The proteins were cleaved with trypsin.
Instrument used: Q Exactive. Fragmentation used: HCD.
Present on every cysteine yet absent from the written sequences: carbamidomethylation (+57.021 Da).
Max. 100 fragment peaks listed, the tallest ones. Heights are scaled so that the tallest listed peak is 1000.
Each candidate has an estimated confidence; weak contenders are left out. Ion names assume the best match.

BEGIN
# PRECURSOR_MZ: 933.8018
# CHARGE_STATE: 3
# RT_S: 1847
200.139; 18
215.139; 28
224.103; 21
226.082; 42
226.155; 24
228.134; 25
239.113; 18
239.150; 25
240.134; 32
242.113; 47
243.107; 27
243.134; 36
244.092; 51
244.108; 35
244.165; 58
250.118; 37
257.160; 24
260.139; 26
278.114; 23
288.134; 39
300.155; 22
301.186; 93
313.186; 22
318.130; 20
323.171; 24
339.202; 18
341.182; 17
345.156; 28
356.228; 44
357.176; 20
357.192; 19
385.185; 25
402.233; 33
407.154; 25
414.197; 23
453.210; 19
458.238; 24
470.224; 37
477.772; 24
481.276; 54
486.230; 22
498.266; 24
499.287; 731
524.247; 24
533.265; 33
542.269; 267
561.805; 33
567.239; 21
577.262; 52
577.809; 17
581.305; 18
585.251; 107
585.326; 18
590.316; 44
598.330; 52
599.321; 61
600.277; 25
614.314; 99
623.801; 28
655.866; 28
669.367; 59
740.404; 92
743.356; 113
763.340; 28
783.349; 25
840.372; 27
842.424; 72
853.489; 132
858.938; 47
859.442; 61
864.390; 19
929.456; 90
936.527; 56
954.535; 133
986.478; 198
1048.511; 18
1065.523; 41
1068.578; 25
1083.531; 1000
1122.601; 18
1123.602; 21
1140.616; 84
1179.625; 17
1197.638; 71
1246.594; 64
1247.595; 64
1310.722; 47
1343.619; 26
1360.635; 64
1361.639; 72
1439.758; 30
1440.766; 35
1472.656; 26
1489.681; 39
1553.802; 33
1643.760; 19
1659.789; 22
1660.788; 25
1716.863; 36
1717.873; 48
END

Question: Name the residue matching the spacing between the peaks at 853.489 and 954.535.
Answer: That is a gap of 101.046, so it matches threonine (T) (residue mass 101.048).

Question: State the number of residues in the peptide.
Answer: Length: 27 residues.

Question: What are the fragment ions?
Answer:
244.17,y2 +PK
301.19,y3 +G
402.23,y4 +T
499.29,y5 +P
614.31,y6 +D
743.36,y7 +E
842.42,y8 +V
929.46,y9 +S
986.48,y10 +G
1083.53,y11 +P
542.27,y11^2
1246.59,y12 +Y
623.80,y12^2
1360.64,y13 +N
1489.68,y14 +E
1659.79,y16 +GL
257.16,b2 +KQ
356.23,b3 +V
598.33,b6 +GGQ
669.37,b7 +A
740.40,b8 +A
853.49,b9 +L
954.54,b10 +T
477.77,b10^2
1140.62,b11 +W
1197.64,b12 +G
599.32,b12^2
1310.72,b13 +L
655.87,b13^2
1439.76,b14 +E
1553.80,b15 +N
1716.86,b16 +Y
858.94,b16^2
226.16,y2-H2O
481.28,y5-H2O
1065.52,y11-H2O
533.27,y11-H2O^2
1343.62,y13-NH3
1472.66,y14-NH3
239.15,b2-H2O
240.13,b2-NH3
339.20,b3-NH3
581.31,b6-NH3
936.53,b10-H2O
1122.60,b11-H2O
561.81,b11-H2O^2
1179.63,b12-H2O
590.32,b12-H2O^2
200.14,internal-QV-CO
215.14,internal-LT
224.10,internal-PGS-H2O
226.08,internal-EN-H2O
228.13,internal-QV
242.11,internal-PGS
243.11,internal-GGQ
243.13,internal-LE
244.09,internal-EN
244.11,internal-WG
250.12,internal-NY-CO
260.14,internal-TW-CO
278.11,internal-NY
288.13,internal-TW
300.16,internal-GLE
341.18,internal-PGSV
345.16,internal-TWG
357.18,internal-LEN
357.19,internal-WGL
407.15,internal-ENY
414.20,internal-GLEN
458.24,internal-LTWG
470.22,internal-PGSVE
486.23,internal-WGLE
585.25,internal-PGSVED
859.44,b16^2 iso1
1123.60,b11-H2O iso1
1247.60,y12 iso1
1361.64,y13 iso1
1440.77,b14 iso1
1660.79,y16 iso1
1717.87,b16 iso1

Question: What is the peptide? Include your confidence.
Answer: {"KQVGGQAALTWGLENYPGSVEDPTGPK": "confident"}

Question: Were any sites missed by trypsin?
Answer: The missed-cleavage count is 1, with no cut after K1.